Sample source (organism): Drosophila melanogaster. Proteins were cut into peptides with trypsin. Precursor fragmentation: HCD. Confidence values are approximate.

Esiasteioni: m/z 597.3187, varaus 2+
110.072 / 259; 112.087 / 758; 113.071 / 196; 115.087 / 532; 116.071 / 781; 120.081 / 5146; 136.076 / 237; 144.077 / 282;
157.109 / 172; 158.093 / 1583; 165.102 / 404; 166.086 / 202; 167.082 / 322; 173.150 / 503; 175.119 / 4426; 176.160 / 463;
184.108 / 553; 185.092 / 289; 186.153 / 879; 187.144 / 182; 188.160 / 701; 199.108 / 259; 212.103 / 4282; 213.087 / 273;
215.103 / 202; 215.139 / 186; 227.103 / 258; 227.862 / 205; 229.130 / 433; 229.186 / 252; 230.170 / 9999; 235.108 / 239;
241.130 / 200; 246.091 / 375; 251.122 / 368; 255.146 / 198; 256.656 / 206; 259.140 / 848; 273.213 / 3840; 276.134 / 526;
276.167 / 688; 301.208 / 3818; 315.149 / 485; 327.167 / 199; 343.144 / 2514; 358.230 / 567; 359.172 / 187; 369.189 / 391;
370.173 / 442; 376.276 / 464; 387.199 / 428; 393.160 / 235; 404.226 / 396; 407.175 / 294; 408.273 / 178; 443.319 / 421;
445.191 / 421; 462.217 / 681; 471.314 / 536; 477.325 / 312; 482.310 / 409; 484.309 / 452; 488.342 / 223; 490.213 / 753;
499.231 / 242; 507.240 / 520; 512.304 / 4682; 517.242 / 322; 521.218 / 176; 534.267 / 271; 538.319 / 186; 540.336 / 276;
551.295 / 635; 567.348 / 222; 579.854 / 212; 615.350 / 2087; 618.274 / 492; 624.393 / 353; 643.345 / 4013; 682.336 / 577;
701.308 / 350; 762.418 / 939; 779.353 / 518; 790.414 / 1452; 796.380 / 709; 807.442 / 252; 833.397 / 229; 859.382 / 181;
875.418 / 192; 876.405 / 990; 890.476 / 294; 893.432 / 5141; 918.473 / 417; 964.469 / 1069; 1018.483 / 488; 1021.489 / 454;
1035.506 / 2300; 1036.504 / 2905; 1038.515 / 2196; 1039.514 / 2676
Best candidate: [TMT6plex]-APNMFQTR
Chance of being right: 0.99
Alternatives: none
Molecular formula: C49[13C]4H85N14[15N]O14S | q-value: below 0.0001 | Source protein: Small ribosomal subunit protein eS1 (RpS3A, P55830) | Residues: 35-42 | Taxon: Drosophila melanogaster | Residues whose order the peaks leave open: none
Labelled peaks:
imm(R-NH3): 112.087
imm(F): 120.081
y1-H2O: 157.109
y1-NH3: 158.093
y1: 175.119
PN-CO internal: 184.108
PN internal: 212.103
tag ion: 230.170
NM internal: 246.091
y2-NH3: 259.140
a1: 273.213
FQ internal: 276.134
y2: 276.167
b1: 301.208
PNM internal: 343.144
y3-NH3: 387.199
NMF internal: 393.160
y3: 404.226
MFQ internal: 407.175
a3: 484.309
PNMF internal: 490.213
b3: 512.304
NMFQ internal: 521.218
y4-NH3: 534.267
y4: 551.295
a4: 615.350
PNMFQ internal: 618.274
b4: 643.345
y5: 682.336
a5: 762.418
y6-NH3: 779.353
b5: 790.414
y6: 796.380
y7-H2O: 875.418
y7-NH3: 876.405
a6: 890.476
y7: 893.432
b6: 918.473